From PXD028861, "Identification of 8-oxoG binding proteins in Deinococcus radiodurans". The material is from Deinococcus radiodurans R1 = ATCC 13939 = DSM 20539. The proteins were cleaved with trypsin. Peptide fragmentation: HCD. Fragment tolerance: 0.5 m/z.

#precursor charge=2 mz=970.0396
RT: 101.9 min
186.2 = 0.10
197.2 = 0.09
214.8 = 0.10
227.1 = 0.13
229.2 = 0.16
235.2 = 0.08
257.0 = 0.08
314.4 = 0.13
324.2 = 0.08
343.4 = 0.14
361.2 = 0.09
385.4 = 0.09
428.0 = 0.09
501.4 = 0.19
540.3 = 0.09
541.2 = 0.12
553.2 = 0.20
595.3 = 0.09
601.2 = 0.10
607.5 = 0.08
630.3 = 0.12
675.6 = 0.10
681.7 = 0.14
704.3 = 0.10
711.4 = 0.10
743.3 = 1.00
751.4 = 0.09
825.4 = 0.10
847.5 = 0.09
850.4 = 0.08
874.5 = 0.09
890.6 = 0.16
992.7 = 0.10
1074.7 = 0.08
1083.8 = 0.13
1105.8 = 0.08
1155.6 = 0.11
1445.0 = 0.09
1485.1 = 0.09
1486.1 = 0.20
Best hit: LIPMPPGQIAGGEILFTGK - highly likely
Modifications: none | Molecular formula: C90H147N21O24S | Precursor mass error: -0.1 ppm | Matched intensity: 34% | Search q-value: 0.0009 | Measured neutral mass: 1938.065 Da | Order not fixed by the main ion series: P5-Q8, A10-K19
Ions assigned: 186.2 is y2-H2O; 227.1 is b2; 324.2 is b3; 553.2 is y11(2+); 743.3 is y15(2+); 847.5 is y8-NH3; 992.7 is y10; 1105.8 is y11